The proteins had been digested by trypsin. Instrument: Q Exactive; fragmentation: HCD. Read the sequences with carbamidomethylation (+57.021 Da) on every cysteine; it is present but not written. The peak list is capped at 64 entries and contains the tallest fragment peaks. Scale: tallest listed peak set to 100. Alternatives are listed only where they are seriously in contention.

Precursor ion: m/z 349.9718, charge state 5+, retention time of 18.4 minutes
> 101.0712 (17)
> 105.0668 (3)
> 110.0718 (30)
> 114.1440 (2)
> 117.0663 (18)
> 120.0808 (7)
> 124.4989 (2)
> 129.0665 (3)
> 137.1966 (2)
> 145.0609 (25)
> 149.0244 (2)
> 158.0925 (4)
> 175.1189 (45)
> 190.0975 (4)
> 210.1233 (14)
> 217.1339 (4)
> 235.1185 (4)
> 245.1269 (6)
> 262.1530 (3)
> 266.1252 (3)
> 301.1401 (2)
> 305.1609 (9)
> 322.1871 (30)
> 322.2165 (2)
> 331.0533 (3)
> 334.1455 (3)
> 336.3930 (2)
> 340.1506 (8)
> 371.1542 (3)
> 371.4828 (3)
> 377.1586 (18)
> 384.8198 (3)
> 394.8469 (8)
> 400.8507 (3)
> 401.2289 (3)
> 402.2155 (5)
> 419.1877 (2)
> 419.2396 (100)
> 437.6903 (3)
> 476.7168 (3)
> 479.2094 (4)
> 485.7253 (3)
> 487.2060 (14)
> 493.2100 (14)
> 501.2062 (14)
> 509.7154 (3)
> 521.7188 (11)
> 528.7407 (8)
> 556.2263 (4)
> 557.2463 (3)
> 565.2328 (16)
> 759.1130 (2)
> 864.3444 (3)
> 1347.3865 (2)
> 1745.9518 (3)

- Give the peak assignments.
  101.0712 immonium Q, 110.0718 immonium H, 117.0663 a2, 120.0808 immonium F, 145.0609 b2, 158.0925 y1-NH3, 175.1189 y1, 210.1233 y3²⁺, 217.1339 int. PF-CO, 235.1185 int. HP, 245.1269 int. PF, 266.1252 int. HQ, 305.1609 y2-NH3, 322.1871 y2, 377.1586 b10³⁺, 401.2289 y3-H2O, 402.2155 y3-NH3, 419.2396 y3, 501.2062 b9²⁺, 556.2263 b10-H2O²⁺, 565.2328 b10²⁺, 864.3444 b8

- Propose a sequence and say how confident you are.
  SGSCTHPHHQVVPFR 99%

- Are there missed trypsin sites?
  None.

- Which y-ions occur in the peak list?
  y1, y2 and y3.

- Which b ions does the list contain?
  b2, b8, b9 and b10.

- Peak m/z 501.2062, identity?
  The ion b9²⁺ accounts for m/z 501.2062: the first 9 residues (SGSCTHPHH), charge 2+.